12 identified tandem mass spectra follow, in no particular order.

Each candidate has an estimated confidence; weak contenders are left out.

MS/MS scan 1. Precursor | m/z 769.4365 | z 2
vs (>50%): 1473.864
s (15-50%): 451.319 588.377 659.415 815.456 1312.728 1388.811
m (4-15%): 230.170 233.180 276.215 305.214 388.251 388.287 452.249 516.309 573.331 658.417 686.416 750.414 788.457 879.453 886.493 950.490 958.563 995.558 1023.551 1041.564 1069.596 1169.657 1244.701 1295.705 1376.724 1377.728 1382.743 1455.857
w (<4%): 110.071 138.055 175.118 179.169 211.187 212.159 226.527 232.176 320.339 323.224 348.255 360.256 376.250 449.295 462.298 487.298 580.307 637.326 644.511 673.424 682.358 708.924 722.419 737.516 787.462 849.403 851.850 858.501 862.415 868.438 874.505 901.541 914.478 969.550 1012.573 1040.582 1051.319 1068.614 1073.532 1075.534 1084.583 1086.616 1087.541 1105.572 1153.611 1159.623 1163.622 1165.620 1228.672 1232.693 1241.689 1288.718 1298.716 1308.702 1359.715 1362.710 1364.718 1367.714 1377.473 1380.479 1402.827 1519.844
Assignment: (+304.21)-M(+15.99)QGLEAHK(+304.21) (99%)
Peak labels: 110.071 is imm H, 305.214 is cleaved tag, 451.319 is y1, 452.249 is b1, 516.309 is b2-CH4SO, 573.331 is b3-CH4SO, 580.307 is b2, 588.377 is y2, 637.326 is b3, 659.415 is y3, 686.416 is b4-CH4SO, 722.419 is a4, 750.414 is b4, 788.457 is y4, 815.456 is b5-CH4SO, 879.453 is b5, 886.493 is b6-CH4SO, 901.541 is y5, 950.490 is b6, 958.563 is y6, 1023.551 is b7-CH4SO, 1068.614 is y7-H2O, 1069.596 is y7-NH3, 1086.616 is y7, 1087.541 is b7

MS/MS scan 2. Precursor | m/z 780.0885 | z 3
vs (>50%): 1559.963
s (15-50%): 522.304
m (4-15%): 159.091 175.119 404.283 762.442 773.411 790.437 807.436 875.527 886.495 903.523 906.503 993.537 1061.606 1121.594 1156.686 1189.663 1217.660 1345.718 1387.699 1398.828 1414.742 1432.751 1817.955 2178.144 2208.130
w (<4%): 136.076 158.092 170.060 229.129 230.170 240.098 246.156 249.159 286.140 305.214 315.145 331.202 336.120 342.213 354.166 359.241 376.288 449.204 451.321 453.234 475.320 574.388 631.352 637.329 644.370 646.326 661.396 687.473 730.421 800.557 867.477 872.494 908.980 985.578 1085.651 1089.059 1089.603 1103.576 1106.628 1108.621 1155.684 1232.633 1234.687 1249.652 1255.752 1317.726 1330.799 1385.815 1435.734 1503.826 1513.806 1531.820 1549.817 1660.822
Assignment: (+304.21)-RAEEIWQQSVIGDYLAR (99%)
Peak labels: 136.076 is imm Y, 158.092 is y1-NH3, 159.091 is imm W, 175.119 is y1, 229.129 is y2-NH3, 246.156 is y2, 286.140 is IGD internal, 305.214 is cleaved tag, 315.145 is WQ internal, 331.202 is b3++, 336.120 is GDY internal, 342.213 is y3-NH3, 359.241 is y3, 449.204 is IGDY internal, 522.304 is y4, 637.329 is y5, 644.370 is b3-NH3, 661.396 is b3, 762.442 is a4, 773.411 is b4-NH3, 790.437 is b4, 807.436 is y7, 875.527 is a5, 886.495 is b5-NH3, 903.523 is b5, 906.503 is y8, 908.980 is b13++, 993.537 is y9, 1061.606 is a6, 1089.603 is b6, 1103.576 is y10-H2O, 1121.594 is y10, 1189.663 is a7, 1217.660 is b7, 1232.633 is y11-NH3, 1249.652 is y11, 1317.726 is a8, 1345.718 is b8, 1414.742 is b9-H2O, 1432.751 is b9, 1435.734 is y12, 1503.826 is a10, 1513.806 is b10-H2O, 1531.820 is b10, 1660.822 is y14-NH3

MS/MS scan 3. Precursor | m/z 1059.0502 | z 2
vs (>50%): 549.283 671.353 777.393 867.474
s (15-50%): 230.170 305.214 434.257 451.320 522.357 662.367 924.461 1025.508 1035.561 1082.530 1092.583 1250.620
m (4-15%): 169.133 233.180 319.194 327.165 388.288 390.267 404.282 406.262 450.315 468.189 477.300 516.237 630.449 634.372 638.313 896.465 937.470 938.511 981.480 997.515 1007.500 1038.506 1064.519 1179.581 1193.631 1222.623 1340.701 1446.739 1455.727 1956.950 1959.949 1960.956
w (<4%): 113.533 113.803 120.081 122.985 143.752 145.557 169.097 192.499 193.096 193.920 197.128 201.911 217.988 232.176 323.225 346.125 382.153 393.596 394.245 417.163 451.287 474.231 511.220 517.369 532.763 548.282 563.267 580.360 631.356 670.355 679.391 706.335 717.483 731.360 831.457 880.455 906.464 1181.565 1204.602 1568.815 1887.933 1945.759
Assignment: [+304.2071]-EDIDFTGPAPVC[+45.9877]AK[+304.2071] (90%)
Peak labels: 120.081 is imm F, 169.097 is PA internal, 169.133 is PV-CO internal, 197.128 is PV internal, 305.214 is cleaved tag, 327.165 is TGPA internal, 346.125 is PVC[+45.9877] internal, 406.262 is a1, 417.163 is APVC[+45.9877] internal, 434.257 is b1, 451.320 is y1, 522.357 is y2, 549.283 is b2, 634.372 is a3, 662.367 is b3, 671.353 is y3, 777.393 is b4, 867.474 is y5, 896.465 is a5, 924.461 is b5, 938.511 is y6, 997.515 is a6, 1007.500 is b6-H2O, 1025.508 is b6, 1035.561 is y7, 1064.519 is b7-H2O, 1082.530 is b7, 1092.583 is y8, 1179.581 is b8, 1193.631 is y9, 1222.623 is a9, 1250.620 is b9, 1340.701 is y10, 1446.739 is b11, 1455.727 is y11, 1568.815 is y12

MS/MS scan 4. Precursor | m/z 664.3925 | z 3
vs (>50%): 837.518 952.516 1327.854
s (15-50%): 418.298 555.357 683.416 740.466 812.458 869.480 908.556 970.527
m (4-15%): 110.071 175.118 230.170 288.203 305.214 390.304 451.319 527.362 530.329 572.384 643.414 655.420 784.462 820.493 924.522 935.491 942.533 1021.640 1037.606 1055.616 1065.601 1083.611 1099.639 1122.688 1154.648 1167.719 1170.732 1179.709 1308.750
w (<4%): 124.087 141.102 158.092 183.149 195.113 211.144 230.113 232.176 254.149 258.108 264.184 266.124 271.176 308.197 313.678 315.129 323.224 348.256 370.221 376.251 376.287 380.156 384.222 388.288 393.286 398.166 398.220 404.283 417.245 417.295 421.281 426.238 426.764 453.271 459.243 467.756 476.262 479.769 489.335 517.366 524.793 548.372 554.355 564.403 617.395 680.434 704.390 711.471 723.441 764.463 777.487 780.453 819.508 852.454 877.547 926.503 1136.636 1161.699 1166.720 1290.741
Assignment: (+304.21)-LHQEGTLAPPILELR (99%)
Peak labels: 110.071 is imm H, 158.092 is y1-NH3, 175.118 is y1, 183.149 is PI-CO internal, 195.113 is PP internal, 211.144 is PI internal, 230.113 is QE-CO internal, 258.108 is QE internal, 266.124 is HQ internal, 271.176 is y2-NH3, 288.203 is y2, 305.214 is cleaved tag, 308.197 is PPI internal, 315.129 is QEG internal, 390.304 is a1, 398.220 is b4-NH3++, 417.245 is y3, 418.298 is b1, 421.281 is PPIL internal, 426.238 is b5-H2O++, 453.271 is PILE internal, 527.362 is a2, 530.329 is y4, 555.357 is b2, 643.414 is y5, 655.420 is a3, 683.416 is b3, 723.441 is y6-NH3, 740.466 is y6, 784.462 is a4, 812.458 is b4, 819.508 is y7-H2O, 820.493 is y7-NH3, 837.518 is y7, 852.454 is b5-NH3, 869.480 is b5, 908.556 is y8, 942.533 is a6, 952.516 is b6-H2O, 970.527 is b6, 1021.640 is y9, 1055.616 is a7, 1065.601 is b7-H2O, 1083.611 is b7, 1122.688 is y10, 1136.636 is b8-H2O, 1154.648 is b8, 1161.699 is y11-H2O, 1179.709 is y11, 1290.741 is y12-H2O, 1308.750 is y12

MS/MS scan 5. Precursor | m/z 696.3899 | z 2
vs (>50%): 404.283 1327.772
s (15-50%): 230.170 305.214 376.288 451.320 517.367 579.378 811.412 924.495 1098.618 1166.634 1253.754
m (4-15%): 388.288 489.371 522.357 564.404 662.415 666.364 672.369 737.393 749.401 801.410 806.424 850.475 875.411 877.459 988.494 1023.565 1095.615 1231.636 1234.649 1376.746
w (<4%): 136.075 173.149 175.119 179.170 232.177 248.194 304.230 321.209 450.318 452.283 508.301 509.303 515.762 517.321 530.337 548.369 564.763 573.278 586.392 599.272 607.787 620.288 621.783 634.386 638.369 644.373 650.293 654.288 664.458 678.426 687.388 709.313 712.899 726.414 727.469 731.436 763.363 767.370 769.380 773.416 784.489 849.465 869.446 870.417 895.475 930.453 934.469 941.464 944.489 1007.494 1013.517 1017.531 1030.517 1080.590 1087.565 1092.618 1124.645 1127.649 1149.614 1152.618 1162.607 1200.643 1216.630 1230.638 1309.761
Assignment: [+304.2071]-VIC[+45.9877]M[+15.9949]GAK[+304.2071] (90%)
Peak labels: 305.214 is cleaved tag, 376.288 is a1, 404.283 is b1, 451.320 is y1, 489.371 is a2, 517.367 is b2, 522.357 is y2, 579.378 is y3, 638.369 is a3, 662.415 is y4-CH4SO, 666.364 is b3, 687.388 is precursor-H2O++, 726.414 is y4, 749.401 is b4-CH4SO, 806.424 is b5-CH4SO, 811.412 is y5-CH4SO, 870.417 is b5, 875.411 is y5, 877.459 is b6-CH4SO, 924.495 is y6-CH4SO, 941.464 is b6, 988.494 is y6

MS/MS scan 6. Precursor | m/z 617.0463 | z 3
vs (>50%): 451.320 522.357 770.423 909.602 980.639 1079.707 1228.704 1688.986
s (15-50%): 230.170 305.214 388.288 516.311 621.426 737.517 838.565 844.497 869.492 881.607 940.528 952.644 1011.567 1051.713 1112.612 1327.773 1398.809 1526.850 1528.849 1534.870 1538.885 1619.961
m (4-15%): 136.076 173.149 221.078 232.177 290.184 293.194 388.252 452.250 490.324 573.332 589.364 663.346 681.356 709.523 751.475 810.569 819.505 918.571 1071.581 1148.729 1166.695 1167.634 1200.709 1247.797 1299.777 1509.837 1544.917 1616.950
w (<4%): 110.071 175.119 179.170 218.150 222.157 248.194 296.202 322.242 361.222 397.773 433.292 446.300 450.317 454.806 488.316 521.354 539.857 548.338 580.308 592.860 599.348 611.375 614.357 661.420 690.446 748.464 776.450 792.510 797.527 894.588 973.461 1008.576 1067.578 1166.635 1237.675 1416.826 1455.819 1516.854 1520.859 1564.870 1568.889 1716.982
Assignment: [+304.2071]-K[+304.2071]TAAVC[+45.9877]VAK[+304.2071] (90%)
Peak labels: 305.214 is cleaved tag, 446.300 is b3-H2O++, 451.320 is y1, 522.357 is y2, 611.375 is precursor-NH3+++, 621.426 is y3, 709.523 is a1, 737.517 is b1, 770.423 is y4, 810.569 is a2, 838.565 is b2, 869.492 is y5, 881.607 is a3, 909.602 is b3, 940.528 is y6, 952.644 is a4, 980.639 is b4, 1011.567 is y7, 1051.713 is a5, 1079.707 is b5, 1112.612 is y8, 1200.709 is a6, 1228.704 is b6, 1299.777 is a7, 1327.773 is b7, 1398.809 is b8

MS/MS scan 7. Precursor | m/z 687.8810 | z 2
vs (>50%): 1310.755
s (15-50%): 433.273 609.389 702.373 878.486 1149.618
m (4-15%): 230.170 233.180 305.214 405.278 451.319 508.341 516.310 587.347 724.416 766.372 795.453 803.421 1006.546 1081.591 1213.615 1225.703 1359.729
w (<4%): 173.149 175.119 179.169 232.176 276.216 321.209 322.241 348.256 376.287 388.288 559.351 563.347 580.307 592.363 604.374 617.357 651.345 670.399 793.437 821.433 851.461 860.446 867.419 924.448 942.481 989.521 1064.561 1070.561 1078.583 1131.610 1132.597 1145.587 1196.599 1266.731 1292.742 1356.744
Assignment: (+304.21)-QM(+15.99)ADTGK(+304.21) (99%)
Peak labels: 305.214 is cleaved tag, 405.278 is a1, 433.273 is b1, 451.319 is y1, 508.341 is y2, 516.310 is b2-CH4SO, 580.307 is b2, 587.347 is b3-CH4SO, 592.363 is y3-NH3, 609.389 is y3, 651.345 is b3, 702.373 is b4-CH4SO, 724.416 is y4, 766.372 is b4, 795.453 is y5, 803.421 is b5-CH4SO, 860.446 is b6-CH4SO, 867.419 is b5, 878.486 is y6-CH4SO, 924.448 is b6, 942.481 is y6

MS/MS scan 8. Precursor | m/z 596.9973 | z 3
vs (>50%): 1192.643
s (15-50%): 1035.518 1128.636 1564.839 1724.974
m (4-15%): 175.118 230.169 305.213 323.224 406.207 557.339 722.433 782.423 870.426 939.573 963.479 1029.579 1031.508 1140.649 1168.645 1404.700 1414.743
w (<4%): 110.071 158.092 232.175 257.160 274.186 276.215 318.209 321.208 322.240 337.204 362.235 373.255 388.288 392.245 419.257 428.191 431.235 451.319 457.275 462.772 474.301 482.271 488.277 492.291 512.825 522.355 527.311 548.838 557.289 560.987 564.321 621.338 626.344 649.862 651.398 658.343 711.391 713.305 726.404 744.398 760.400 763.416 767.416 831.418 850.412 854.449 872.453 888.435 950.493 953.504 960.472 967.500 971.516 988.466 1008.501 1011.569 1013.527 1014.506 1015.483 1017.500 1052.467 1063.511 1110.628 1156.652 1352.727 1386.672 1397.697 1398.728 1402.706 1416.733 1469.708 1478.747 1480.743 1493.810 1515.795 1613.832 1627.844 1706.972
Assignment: (+304.21)-K(+304.21)SDGGDM(+15.99)TVVR (90%)
Peak labels: 158.092 is y1-NH3, 175.118 is y1, 257.160 is y2-NH3, 274.186 is y2, 305.213 is cleaved tag, 373.255 is y3, 457.275 is y4-NH3, 474.301 is y4, 527.311 is b5++, 557.339 is y5-CH4SO, 621.338 is y5, 658.343 is b7++, 850.412 is y8, 939.573 is b3, 988.466 is y10-CH4SO, 1052.467 is y10, 1140.649 is a6, 1168.645 is b6, 1352.727 is b8-CH4SO, 1398.728 is b8-H2O, 1416.733 is b8, 1515.795 is b9

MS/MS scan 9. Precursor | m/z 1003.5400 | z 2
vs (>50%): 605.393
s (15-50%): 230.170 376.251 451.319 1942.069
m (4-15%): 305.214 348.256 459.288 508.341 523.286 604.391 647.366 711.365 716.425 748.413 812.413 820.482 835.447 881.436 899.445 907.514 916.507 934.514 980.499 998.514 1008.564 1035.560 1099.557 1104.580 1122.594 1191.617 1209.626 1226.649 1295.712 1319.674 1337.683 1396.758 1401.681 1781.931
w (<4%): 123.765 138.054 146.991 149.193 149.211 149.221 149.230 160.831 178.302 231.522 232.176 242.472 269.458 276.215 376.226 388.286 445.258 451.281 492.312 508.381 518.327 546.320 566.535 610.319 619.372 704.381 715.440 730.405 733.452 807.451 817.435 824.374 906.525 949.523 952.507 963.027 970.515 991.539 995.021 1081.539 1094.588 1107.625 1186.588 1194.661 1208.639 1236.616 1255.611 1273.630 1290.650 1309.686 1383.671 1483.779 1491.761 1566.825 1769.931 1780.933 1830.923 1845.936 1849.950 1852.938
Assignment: (+304.21)-AM(+15.99)STTSVTSSQPGK(+304.21) (99%)
Peak labels: 305.214 is cleaved tag, 348.256 is a1, 376.251 is b1, 451.319 is y1, 459.288 is b2-CH4SO, 508.341 is y2, 523.286 is b2, 546.320 is b3-CH4SO, 605.393 is y3, 610.319 is b3, 647.366 is b4-CH4SO, 711.365 is b4, 715.440 is y4-H2O, 716.425 is y4-NH3, 733.452 is y4, 748.413 is b5-CH4SO, 812.413 is b5, 820.482 is y5, 835.447 is b6-CH4SO, 881.436 is b6-H2O, 899.445 is b6, 907.514 is y6, 934.514 is b7-CH4SO, 970.515 is a7, 980.499 is b7-H2O, 991.539 is y7-NH3, 995.021 is precursor-NH3++, 998.514 is b7, 1008.564 is y7, 1035.560 is b8-CH4SO, 1099.557 is b8, 1107.625 is y8, 1122.594 is b9-CH4SO, 1186.588 is b9, 1194.661 is y9, 1209.626 is b10-CH4SO, 1255.611 is b10-H2O, 1273.630 is b10, 1295.712 is y10, 1337.683 is b11-CH4SO, 1383.671 is b11-H2O, 1396.758 is y11, 1401.681 is b11, 1483.779 is y12, 1491.761 is b13-CH4SO, 1566.825 is y13-CH4SO

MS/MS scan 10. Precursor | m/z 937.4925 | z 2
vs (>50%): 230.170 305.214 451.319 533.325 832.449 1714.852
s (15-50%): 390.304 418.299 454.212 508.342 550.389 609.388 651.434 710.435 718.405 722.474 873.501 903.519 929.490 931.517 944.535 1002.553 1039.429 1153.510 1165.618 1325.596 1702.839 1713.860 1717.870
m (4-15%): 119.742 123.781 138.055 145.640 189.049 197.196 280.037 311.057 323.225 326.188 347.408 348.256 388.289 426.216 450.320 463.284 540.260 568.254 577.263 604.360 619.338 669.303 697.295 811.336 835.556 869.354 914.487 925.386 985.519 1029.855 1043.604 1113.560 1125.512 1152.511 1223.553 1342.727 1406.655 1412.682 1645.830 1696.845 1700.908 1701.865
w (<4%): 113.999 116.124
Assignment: [+304.2071]-C[+45.9877]NENGGNLATVK[+304.2071] (90%)
Peak labels: 305.214 is cleaved tag, 426.216 is a1, 451.319 is y1, 454.212 is b1, 540.260 is a2, 550.389 is y2, 568.254 is b2, 651.434 is y3, 669.303 is a3, 697.295 is b3, 722.474 is y4, 811.336 is b4, 835.556 is y5, 925.386 is b6, 1039.429 is b7, 1152.511 is b8, 1223.553 is b9, 1406.655 is b11-NH3

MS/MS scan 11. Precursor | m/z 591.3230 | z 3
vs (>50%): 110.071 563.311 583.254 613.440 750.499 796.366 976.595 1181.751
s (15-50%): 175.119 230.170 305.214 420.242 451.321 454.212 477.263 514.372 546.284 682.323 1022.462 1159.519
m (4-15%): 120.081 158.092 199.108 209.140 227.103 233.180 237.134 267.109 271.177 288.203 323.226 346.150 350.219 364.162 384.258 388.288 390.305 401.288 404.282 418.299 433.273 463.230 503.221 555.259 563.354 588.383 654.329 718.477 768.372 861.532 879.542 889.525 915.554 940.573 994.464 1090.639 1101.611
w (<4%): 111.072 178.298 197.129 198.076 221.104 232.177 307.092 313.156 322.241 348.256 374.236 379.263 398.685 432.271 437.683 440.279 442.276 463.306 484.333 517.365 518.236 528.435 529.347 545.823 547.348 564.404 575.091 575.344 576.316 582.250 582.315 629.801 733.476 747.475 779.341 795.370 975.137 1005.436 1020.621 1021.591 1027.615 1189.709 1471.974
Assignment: [+304.2071]-C[+45.9877]EVNPEHVILLR (90%)
Peak labels: 110.071 is imm H, 158.092 is y1-NH3, 175.119 is y1, 199.108 is PE-CO internal, 209.140 is HV-CO internal, 227.103 is PE internal, 237.134 is HV internal, 267.109 is EH internal, 271.177 is y2-NH3, 288.203 is y2, 305.214 is cleaved tag, 346.150 is PEH-H2O internal, 350.219 is HVI internal, 364.162 is PEH internal, 384.258 is y3-NH3, 401.288 is y3, 440.279 is y7++, 454.212 is b1, 463.230 is PEHV internal, 463.306 is HVIL internal, 514.372 is y4, 545.823 is y9++, 555.259 is a2, 576.316 is PEHVI internal, 583.254 is b2, 613.440 is y5, 629.801 is b8++, 654.329 is a3, 682.323 is b3, 733.476 is y6-NH3, 750.499 is y6, 768.372 is a4, 779.341 is b4-NH3, 796.366 is b4, 861.532 is y7-H2O, 879.542 is y7, 976.595 is y8, 994.464 is a6, 1005.436 is b6-NH3, 1022.462 is b6, 1090.639 is y9, 1159.519 is b7, 1189.709 is y10

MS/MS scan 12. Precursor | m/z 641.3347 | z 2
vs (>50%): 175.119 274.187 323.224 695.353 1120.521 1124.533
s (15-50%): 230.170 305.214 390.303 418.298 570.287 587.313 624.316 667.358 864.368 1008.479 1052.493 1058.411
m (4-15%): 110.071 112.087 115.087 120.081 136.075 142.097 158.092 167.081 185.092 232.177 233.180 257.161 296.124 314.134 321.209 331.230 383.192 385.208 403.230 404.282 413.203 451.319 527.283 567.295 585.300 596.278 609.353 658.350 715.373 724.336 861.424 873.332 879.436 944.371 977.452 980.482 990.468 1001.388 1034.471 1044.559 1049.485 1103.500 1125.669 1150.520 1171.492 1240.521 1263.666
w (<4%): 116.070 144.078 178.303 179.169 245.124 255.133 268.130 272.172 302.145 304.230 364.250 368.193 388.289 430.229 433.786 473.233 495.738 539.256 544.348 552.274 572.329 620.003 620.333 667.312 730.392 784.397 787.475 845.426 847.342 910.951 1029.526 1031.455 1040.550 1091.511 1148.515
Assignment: [+304.2071]-LC[+45.9877]GAPSEVR (90%)
Peak labels: 112.087 is imm R-NH3, 158.092 is y1-NH3, 167.081 is PS-H2O internal, 175.119 is y1, 185.092 is PS internal, 257.161 is y2-NH3, 274.187 is y2, 296.124 is PSE-H2O internal, 305.214 is cleaved tag, 314.134 is PSE internal, 390.303 is a1, 403.230 is y3, 413.203 is PSEV internal, 418.298 is b1, 473.233 is y4-NH3, 567.295 is b2, 570.287 is y5-NH3, 587.313 is y5, 624.316 is b3, 658.350 is y6, 667.358 is a4, 695.353 is b4, 715.373 is y7, 847.342 is y8-NH3, 861.424 is b6-H2O, 864.368 is y8, 879.436 is b6, 980.482 is a7, 990.468 is b7-H2O, 1008.479 is b7

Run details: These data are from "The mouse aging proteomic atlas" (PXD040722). Sampled organism(s): Mus musculus. The peptides come from proteins digested with trypsin. Which instrument? Orbitrap Fusion Lumos.